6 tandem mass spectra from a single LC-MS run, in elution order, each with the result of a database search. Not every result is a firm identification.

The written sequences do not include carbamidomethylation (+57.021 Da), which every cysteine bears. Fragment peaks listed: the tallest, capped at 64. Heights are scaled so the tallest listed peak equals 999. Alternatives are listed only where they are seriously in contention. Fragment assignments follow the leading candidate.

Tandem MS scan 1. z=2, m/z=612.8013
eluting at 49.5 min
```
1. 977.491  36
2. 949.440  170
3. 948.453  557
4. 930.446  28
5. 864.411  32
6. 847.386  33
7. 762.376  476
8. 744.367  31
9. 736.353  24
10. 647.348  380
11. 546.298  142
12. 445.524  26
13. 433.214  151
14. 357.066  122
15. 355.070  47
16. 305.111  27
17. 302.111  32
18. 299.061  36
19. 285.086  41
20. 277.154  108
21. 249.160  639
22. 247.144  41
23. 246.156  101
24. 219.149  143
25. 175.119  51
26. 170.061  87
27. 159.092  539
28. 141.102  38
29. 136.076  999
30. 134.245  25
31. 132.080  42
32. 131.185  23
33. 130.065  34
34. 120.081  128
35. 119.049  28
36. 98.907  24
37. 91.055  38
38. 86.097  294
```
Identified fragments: y1 +R at 175.119; y4 +NSG at 433.214; y5 +L at 546.298; y6 +T at 647.348; y7 +D at 762.376; y8 +W at 948.453; b2 +YL at 277.154; y7-H2O at 744.367; y8-H2O at 930.446; a2 at 249.160; internal-WD at 302.111; imm L/I at 86.097; imm Y at 136.076; imm W at 159.092
Ranking:
1. YLWDTLNSGR | 90%
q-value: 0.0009
Neutral mass: 1223.588 Da
Residues the ladder does not order: Y1-L2, N7-G9

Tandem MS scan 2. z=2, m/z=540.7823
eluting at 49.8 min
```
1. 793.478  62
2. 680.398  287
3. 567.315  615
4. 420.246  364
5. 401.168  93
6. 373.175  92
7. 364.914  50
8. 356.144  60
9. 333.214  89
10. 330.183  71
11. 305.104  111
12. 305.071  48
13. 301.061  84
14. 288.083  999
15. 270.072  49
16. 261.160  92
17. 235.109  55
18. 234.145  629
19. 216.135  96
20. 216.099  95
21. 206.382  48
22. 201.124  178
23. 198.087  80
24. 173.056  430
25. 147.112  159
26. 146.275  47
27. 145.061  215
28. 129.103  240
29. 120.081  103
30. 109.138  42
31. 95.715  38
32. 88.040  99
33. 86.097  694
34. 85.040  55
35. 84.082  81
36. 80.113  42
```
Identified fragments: y1 +K at 147.112; y2 +S at 234.145; y3 +V at 333.214; y4 +S at 420.246; y5 +F at 567.315; y6 +L at 680.398; y7 +L at 793.478; b2 +DG at 173.056; b3 +D at 288.083; b4 +L at 401.168; y1-H2O at 129.103; y2-H2O at 216.135; b3-H2O at 270.072; a1 at 88.040; a2 at 145.061; a4 at 373.175; internal-FS at 235.109; internal-LF at 261.160; imm K-NH3 at 84.082; imm L/I at 86.097; imm F at 120.081
Ranking:
1. DGDLLFSVSK | 99%
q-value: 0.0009
Neutral mass: 1079.550 Da
Residues the ladder does not order: D1-G2

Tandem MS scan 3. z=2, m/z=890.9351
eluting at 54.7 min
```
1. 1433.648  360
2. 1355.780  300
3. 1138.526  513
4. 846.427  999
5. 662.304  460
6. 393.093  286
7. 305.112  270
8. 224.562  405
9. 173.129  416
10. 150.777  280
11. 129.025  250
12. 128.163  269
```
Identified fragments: y6 at 662.304; y8 +AI at 846.427; y13 at 1433.648; a2 at 173.129
Ranking:
1. SLFTEDEIAIGETAER | 60%
2. anything else | 40%
Neutral mass: 1779.856 Da

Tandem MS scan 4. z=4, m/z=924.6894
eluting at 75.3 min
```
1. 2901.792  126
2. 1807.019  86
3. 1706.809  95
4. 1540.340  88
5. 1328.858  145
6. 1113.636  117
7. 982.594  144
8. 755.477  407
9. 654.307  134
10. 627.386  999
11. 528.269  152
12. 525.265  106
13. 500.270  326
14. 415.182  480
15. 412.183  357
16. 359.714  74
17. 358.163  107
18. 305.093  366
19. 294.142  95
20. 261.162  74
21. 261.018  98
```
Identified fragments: y5 at 627.386; y6 +K at 755.477; y8 +NL at 982.594; y9 +M at 1113.636; y14 at 1706.809; b4 at 415.182; b5 +I at 528.269; a5 at 500.270; internal-LED at 358.163; internal-PEGQ at 412.183; internal-PEGQI at 525.265; internal-PEGQIE at 654.307
Ranking:
1. GLEDIPEGQIESNYDETVDSFDEMNLKPELLR | 60%
2. anything else | 40%
Neutral mass: 3694.728 Da

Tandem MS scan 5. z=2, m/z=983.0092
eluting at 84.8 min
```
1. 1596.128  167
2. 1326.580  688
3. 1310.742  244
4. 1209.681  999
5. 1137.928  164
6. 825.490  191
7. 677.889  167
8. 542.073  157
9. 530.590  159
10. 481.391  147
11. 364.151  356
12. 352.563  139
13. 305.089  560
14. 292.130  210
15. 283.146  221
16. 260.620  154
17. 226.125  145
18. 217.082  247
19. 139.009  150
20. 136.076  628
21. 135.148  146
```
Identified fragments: y7 at 825.490; y11 at 1209.681; y12 +T at 1310.742; b2 +TD at 217.082; b3 +F at 364.151; internal-YQ at 292.130; imm Y at 136.076
Ranking:
1. TDFYQTPTSVIASFFLK | 90%
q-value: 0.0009
Neutral mass: 1964.004 Da
Residues the ladder does not order: T1-D2, Y4-Q5, P7-V10, I11-K17

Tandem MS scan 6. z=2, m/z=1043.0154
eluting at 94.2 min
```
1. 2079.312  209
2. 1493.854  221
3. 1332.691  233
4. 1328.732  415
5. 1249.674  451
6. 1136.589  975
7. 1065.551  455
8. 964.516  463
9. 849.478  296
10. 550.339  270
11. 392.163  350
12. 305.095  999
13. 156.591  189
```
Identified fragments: y7 at 849.478; y9 +TD at 1065.551; y10 +A at 1136.589; y11 +L at 1249.674; internal-PFM(ox) at 392.163
Ranking:
1. ESLDPFM(ox)LATDLADYLVR | 90%
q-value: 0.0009
Neutral mass: 2084.016 Da
Residues the ladder does not order: E1-M7, T10-D11, L12-R18

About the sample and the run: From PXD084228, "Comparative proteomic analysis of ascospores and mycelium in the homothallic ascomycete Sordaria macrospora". The sample was prepared from Sordaria macrospora. Sample conditions: genotype: wild type; medium: SWG medium. The sample was digested using trypsin. Fragmentation was carried out by HCD, with Q Exactive HF as the instrument.